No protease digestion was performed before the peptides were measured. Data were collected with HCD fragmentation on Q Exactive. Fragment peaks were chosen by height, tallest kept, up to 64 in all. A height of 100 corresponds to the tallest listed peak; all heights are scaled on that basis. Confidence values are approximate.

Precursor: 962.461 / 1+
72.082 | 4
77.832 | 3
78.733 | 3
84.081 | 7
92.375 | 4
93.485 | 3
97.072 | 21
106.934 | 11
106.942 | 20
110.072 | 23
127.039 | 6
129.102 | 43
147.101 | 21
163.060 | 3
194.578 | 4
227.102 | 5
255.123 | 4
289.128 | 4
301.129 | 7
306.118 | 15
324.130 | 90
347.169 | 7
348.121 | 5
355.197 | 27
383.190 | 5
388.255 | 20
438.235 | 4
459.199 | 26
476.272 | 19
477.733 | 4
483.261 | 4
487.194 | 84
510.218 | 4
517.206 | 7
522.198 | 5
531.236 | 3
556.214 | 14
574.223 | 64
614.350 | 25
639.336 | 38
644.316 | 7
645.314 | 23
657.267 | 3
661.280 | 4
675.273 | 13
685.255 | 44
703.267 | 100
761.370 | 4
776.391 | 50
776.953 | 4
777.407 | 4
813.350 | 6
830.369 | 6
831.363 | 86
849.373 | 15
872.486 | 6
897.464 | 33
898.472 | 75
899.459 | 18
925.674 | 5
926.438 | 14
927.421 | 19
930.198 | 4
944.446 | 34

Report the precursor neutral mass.
Multiplying (m/z − 1.00728) by 1 gives a neutral mass of 961.454 Da.

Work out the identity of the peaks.
- immonium K-NH3, 84.08
- immonium H, 110.07
- HY internal, 301.13
- b3, 324.13
- a4, 459.20
- y4, 476.27
- b4, 487.19
- EHYS internal, 517.21
- b5-H2O, 556.21
- b5, 574.22
- y5, 639.34
- a6, 675.27
- b6-H2O, 685.26
- b6, 703.27
- y6, 776.39
- b7-H2O, 813.35
- b7, 831.36
- prec-H2O, 944.45

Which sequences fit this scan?
GEHYSEKL
ID confidence: 99%
Alternative assignments: none

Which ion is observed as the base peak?
The ion b6 accounts for m/z 703.267: the first 6 residues (GEHYSE), charge 1+.